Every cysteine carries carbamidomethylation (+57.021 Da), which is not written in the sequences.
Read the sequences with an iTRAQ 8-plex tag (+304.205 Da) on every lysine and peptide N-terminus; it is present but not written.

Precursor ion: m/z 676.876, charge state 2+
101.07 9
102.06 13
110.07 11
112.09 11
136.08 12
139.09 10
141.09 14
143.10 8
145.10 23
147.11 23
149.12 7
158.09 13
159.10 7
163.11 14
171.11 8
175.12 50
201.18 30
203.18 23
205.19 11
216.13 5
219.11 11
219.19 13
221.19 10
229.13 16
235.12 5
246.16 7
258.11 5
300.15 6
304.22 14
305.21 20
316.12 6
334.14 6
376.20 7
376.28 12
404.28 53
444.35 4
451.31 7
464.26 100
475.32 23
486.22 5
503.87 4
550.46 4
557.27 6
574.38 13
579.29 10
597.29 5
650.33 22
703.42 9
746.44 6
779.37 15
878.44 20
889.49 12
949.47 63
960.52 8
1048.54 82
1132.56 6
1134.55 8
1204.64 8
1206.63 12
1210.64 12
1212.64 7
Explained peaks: y1 +R at 175.12, y2 +A at 246.16, y4 +AF at 464.26, y5 +D at 579.29, y6 +A at 650.33, y7 +E at 779.37, y8 +V at 878.44, y9 +A at 949.47, b1 +V at 404.28, b2 +A at 475.32, b3 +V at 574.38, b6 +EAD at 889.49, b7 +A at 960.52, y1-NH3 at 158.09, y2-NH3 at 229.13, y3-NH3 at 376.20, a1 at 376.28, int(AV) at 171.11, int(AF) at 219.11, int(ADA) at 258.11, int(AVE) at 300.15, int(EAD) at 316.12, int(DAF) at 334.14, E immonium at 102.06, R-NH3 immonium at 112.09
Peptide: VAVEADAFAR (high, 99%)
PTMs: only the fixed ones
Chemical formula: C53[13C]7H97N16[15N]O18
Theoretical neutral mass: 1351.7403 Da
Explained intensity: 53%
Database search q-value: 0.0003
Observed mass: 1351.737 Da
Order not shown by the fragments: none

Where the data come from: The origin of the sample is Capra hircus. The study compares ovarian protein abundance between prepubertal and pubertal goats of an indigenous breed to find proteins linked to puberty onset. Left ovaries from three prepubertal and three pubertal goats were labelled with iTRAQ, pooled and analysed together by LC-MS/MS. Ovarian proteins extracted, trypsin digested, iTRAQ labelled and pooled; Easy-nLC 1200 C18 nano-LC (60 min gradient) coupled to Orbitrap Exploris 480, nano-ESI positive, data-dependent acquisition with HCD. Experimental condition: strain: Anhui white goat; material: ovary; itraq mix: prepubertal and pubertal ovaries. For digestion, trypsin was used.